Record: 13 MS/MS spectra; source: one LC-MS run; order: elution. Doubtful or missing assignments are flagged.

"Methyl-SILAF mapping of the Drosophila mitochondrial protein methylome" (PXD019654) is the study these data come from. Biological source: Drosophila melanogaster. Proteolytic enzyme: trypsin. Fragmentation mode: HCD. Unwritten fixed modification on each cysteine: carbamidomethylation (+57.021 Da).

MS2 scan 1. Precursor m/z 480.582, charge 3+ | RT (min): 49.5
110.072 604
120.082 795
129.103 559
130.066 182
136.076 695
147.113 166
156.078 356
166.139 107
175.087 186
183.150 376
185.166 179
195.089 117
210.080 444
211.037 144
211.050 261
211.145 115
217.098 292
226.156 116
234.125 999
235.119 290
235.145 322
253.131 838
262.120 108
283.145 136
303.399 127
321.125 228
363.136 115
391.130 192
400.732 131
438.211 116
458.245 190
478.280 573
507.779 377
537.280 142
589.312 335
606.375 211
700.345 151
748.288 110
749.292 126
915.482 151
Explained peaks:
y1+	156.078
y2+	253.131
y4+	478.280
y5+	606.375
y7++	400.732
y8+	915.482
y8++	458.245
y9++	507.779
y10++	589.312
b2+	262.120
y2-H2O+	235.119
a2+	234.125
internal-GH	195.089
internal-KP	226.156
internal-DGHK	438.211
imm. H	110.072
imm. F	120.082
imm. Y	136.076
Suggested sequence: NFYVDGHKPKPH with an M+1 precursor
Probability correct: 0.99
Modified residues: none; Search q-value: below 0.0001

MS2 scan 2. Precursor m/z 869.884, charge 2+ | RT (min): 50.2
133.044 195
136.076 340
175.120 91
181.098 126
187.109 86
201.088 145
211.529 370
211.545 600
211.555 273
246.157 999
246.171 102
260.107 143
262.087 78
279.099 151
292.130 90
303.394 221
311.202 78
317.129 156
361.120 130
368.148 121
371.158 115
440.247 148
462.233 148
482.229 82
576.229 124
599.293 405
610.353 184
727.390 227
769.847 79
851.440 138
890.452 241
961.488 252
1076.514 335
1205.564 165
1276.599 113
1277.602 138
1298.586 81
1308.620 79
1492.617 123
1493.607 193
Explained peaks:
y1+	175.120
y2+	246.157
y4+	462.233
y5+	599.293
y6+	727.390
y7+	890.452
y8+	961.488
y9+	1076.514
y10+	1205.564
y11+	1276.599
b2+	201.088
b3+	361.120
b13+	1492.617
internal-CT	262.087
imm. C(cam)	133.044
imm. Y	136.076
y11+ isotope	1277.602
Suggested sequence: AECTAEDAYKHTDAR with an M+1 precursor
Probability correct: 0.99
Modified residues: only the fixed ones; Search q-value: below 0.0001; Species: Drosophila melanogaster

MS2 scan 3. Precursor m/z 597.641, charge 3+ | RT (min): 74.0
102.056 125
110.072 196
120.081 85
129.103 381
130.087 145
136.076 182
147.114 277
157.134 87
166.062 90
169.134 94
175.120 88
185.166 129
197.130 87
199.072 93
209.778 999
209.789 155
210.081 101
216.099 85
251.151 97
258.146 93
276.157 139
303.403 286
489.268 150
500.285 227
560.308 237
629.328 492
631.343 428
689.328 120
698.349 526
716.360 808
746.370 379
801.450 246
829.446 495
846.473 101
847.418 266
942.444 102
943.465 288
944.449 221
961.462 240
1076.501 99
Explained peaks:
y1+	147.114
y2+	276.157
y4+	489.268
y5+	560.308
y6+	631.343
y7+	746.370
y8+	847.418
y9+	961.462
b4+	500.285
b5+	629.328
b6+	716.360
b7+	829.446
y1-H2O+	129.103
y1-NH3+	130.087
y2-H2O+	258.146
b6-H2O+	698.349
a7+	801.450
internal-NT	216.099
imm. E	102.056
Suggested sequence: RLTEESLNTDAANVEK with an M+1 precursor
Probability correct: 0.99
Modified residues: none; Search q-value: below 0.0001; Species: Drosophila melanogaster

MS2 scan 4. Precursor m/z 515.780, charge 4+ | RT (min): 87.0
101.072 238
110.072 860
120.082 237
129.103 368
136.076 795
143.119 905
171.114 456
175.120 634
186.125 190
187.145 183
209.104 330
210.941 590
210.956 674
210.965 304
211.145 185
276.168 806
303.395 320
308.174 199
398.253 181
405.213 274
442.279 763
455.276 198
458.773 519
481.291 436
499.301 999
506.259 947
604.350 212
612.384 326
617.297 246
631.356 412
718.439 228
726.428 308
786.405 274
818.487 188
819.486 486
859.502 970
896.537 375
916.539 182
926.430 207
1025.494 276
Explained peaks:
y1+	175.120
y2+	276.168
y3+	405.213
y4+	506.259
y7+	926.430
y8+	1025.494
y10++	617.297
b4+	398.253
b5+	499.301
b6+	612.384
b7+	726.428
b9+	896.537
b12++	631.356
b5-H2O+	481.291
internal-GI-CO	143.119
internal-GI	171.114
internal-AH	209.104
internal-VAH	308.174
imm. Q	101.072
imm. H	110.072
imm. Y	136.076
Suggested sequence: ARGITINVAHVEYQTETR with an M+2 precursor
Probability correct: 0.99
Modified residues: none; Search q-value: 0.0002

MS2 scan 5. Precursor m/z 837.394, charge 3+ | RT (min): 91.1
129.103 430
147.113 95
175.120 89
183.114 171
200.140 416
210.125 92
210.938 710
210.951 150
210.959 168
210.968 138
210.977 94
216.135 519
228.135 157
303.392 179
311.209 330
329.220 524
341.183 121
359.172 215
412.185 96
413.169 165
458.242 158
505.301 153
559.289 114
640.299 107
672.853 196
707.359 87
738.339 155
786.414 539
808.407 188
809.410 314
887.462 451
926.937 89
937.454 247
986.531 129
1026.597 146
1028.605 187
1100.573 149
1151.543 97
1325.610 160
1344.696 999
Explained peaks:
y1+	147.113
y5+	505.301
y7+	707.359
y8+	808.407
y9+	937.454
y11+	1151.543
y13+	1325.610
b2+	228.135
y1-H2O+	129.103
y3-H2O+	329.220
b2-H2O+	210.125
b4-H2O+	412.185
b4-NH3+	413.169
b6-H2O+	640.299
b7-NH3+	738.339
a2+	200.140
internal-PDK	341.183
y8+ isotope	809.410
Suggested sequence: QVSDVEPDKWSSDVETSDGTSIK with an M+1 precursor
Probability correct: 0.90
Modified residues: none; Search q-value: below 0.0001; Species: Drosophila melanogaster

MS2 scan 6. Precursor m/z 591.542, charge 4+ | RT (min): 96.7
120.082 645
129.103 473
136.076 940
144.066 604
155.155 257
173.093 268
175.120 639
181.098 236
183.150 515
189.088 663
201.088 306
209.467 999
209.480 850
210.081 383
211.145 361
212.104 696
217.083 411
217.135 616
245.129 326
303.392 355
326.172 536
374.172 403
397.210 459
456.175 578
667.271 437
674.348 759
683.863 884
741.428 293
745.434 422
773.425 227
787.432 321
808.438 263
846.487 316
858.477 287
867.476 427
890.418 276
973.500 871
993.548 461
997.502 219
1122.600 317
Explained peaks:
y1+	175.120
y6+	745.434
y7+	846.487
y8+	993.548
y9+	1122.600
y11++	683.863
b2+	217.083
a2+	189.088
internal-PFE	374.172
internal-PEDN	456.175
internal-PEDNPN	667.271
imm. F	120.082
Suggested sequence: DTPEDNPNIPFEFTAENKKR with an M+1 precursor
Probability correct: 0.85
Runners-up: anything else 0.15
Modified residues: none; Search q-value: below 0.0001; Species: Drosophila melanogaster

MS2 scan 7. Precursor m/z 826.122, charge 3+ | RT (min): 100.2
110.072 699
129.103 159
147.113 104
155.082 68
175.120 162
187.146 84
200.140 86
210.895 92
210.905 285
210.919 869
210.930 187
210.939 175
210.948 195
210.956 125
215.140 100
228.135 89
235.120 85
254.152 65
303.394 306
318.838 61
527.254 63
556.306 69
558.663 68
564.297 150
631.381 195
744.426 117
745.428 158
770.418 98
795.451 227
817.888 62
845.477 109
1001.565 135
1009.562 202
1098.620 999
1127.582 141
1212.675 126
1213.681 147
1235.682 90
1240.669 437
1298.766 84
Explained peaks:
y1+	175.120
y5+	631.381
y7+	845.477
y9+	1001.565
y10+	1098.620
y11+	1235.682
b7+	770.418
b11+	1127.582
b11++	564.297
b12+	1240.669
a12+	1212.675
internal-PG	155.082
internal-HP	235.120
internal-PGV	254.152
imm. H	110.072
a12+ isotope	1213.681
Suggested sequence: RLEGTNVTANALHPGVVDTEIIR with an M+1 precursor
Probability correct: 0.90
Modified residues: none; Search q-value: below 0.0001; Species: Drosophila melanogaster

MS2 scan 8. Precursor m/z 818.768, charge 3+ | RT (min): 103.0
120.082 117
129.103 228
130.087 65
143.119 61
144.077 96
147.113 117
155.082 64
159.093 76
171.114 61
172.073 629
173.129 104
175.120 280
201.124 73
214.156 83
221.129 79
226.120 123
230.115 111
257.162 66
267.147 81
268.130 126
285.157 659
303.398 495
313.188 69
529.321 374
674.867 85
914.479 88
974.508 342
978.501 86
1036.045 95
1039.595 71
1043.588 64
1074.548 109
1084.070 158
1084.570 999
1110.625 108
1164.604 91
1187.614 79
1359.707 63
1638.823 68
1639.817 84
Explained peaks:
y1+	175.120
y4+	529.321
y17++	914.479
y20++	1036.045
y21++	1084.570
b2+	172.073
b3+	285.157
b3-H2O+	267.147
b3-NH3+	268.130
a2+	144.077
a3+	257.162
internal-GI-CO	143.119
internal-PG	155.082
internal-GI	171.114
internal-ATG	230.115
internal-VVN	313.188
Suggested sequence: NGIPGSVNAVVNATGQN[Deamidated]TLDPTRR with an M+2 precursor
Probability correct: 0.25
Runners-up: NGIPGSVNAVVN[Deamidated]ATGQNTLDPTRR with an M+2 precursor 0.20; NGIPGSVNAVVNATGQNTLDPTRR with an M+3 precursor 0.20; NGIPGSVN[Deamidated]AVVNATGQNTLDPTRR with an M+2 precursor 0.20; anything else 0.15
Deamidation and a 13C precursor both add about 1 Da.

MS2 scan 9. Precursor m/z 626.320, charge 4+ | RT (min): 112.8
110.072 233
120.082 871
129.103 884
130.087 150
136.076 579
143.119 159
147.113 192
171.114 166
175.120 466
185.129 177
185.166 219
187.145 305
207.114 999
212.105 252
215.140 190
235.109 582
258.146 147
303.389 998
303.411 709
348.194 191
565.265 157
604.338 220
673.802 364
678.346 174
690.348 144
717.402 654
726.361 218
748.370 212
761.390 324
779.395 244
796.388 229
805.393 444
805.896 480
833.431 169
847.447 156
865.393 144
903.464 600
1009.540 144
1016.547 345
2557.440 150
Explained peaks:
y1+	175.120
y4+	604.338
y12++	726.361
y14++	805.393
b5+	565.265
b6+	678.346
b7+	779.395
y14-H2O++	796.388
y16-H2O++	903.464
b7-H2O+	761.390
imm. F	120.082
imm. Y	136.076
y14++ isotope	805.896
Suggested sequence: TKDGYLTLGTGSDVQFVDLCRR with an M+1 precursor
Probability correct: 0.90
Modified residues: only the fixed ones; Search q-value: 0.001; Species: Drosophila melanogaster

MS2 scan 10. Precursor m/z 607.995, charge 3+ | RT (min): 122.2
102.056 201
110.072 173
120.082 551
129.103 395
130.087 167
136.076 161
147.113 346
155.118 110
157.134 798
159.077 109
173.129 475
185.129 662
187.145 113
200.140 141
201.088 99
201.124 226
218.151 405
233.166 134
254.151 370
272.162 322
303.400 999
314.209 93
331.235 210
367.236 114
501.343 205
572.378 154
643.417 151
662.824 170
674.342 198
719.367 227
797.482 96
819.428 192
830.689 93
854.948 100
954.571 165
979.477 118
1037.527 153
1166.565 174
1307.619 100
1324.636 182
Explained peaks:
y1+	147.113
y2+	218.151
y3+	331.235
y5+	501.343
y6+	572.378
y7+	643.417
y11+	1037.527
y12+	1166.565
y14+	1324.636
y14++	662.824
y15++	719.367
y17++	819.428
y18++	854.948
b2+	185.129
b3+	272.162
b10+	979.477
y1-H2O+	129.103
y1-NH3+	130.087
y2-H2O+	200.140
y2-NH3+	201.124
y3-NH3+	314.209
y14-NH3+	1307.619
b3-H2O+	254.151
b4-H2O+	367.236
a2+	157.134
internal-AS	159.077
internal-AE	201.088
imm. E	102.056
Suggested sequence: LASIISAEGDAEAAGLLAK with a sodium ion in place of a proton (+21.982 Da); the site is not settled
Probability correct: 0.90
Species: Drosophila melanogaster

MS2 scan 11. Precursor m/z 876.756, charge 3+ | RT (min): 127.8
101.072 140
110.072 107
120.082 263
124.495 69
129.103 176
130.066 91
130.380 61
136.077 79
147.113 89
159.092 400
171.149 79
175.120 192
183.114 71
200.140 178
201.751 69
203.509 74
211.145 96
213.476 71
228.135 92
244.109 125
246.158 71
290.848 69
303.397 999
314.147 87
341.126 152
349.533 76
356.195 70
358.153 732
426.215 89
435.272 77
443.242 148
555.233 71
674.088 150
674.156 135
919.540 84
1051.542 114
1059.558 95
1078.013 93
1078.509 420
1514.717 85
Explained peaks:
y1+	175.120
y3+	435.272
y8+	1059.558
y18++	1078.013
b2+	244.109
b3+	358.153
b3-NH3+	341.126
imm. H	110.072
imm. F	120.082
imm. W	159.092
y18++ isotope	1078.509
Suggested sequence: WGNLPVDEAENFGHCHVVEFLR with an M+3 precursor
Probability correct: 0.85
Runners-up: anything else 0.15
Modified residues: only the fixed ones; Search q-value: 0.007

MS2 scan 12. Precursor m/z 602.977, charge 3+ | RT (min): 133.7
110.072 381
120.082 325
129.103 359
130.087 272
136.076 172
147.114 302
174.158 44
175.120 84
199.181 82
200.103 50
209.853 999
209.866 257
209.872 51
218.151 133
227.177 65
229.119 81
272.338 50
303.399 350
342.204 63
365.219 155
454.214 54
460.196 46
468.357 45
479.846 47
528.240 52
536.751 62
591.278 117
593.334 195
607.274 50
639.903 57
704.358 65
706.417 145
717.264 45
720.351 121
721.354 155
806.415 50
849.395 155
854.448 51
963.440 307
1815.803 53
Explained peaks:
y1+	147.114
y2+	218.151
y3+	365.219
y5+	593.334
y6+	706.417
b4+	460.196
b5+	607.274
b6+	720.351
b7+	849.395
b8+	963.440
b12++	721.354
y1-H2O+	129.103
y1-NH3+	130.087
internal-LL-CO	199.181
internal-LL	227.177
internal-LD	229.119
internal-LLD	342.204
imm. H	110.072
imm. F	120.082
Suggested sequence: GMRDFIENHLLDFAK with an M+1 precursor
Probability correct: 0.99
Modified residues: none; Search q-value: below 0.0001; Species: Drosophila melanogaster

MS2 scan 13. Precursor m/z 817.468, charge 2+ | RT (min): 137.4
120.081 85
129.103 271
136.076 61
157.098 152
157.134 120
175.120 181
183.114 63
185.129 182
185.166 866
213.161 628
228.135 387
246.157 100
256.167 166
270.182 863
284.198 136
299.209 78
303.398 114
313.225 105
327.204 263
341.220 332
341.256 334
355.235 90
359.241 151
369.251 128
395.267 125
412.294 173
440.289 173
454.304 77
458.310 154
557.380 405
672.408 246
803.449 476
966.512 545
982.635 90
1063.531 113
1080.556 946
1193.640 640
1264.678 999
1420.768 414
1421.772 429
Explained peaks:
y1+	175.120
y2+	246.157
y3+	359.241
y4+	458.310
y5+	557.380
y6+	672.408
y7+	803.449
y8+	966.512
y9+	1080.556
y10+	1193.640
y11+	1264.678
y13+	1420.768
b2+	213.161
b3+	270.182
b4+	369.251
b5+	440.289
y9-NH3+	1063.531
a2+	185.166
a4+	341.256
a5+	412.294
internal-VG-CO	129.103
internal-VG	157.098
internal-AL-CO	157.134
internal-AL	185.129
internal-LN	228.135
internal-VGV	256.167
internal-VAL	284.198
internal-VGVA	327.204
internal-GVAL	341.220
imm. Y	136.076
y13+ isotope	1421.772
Suggested sequence: IVGVALNYMDVVLAR with an M+1 precursor
Probability correct: 0.99
Modified residues: none; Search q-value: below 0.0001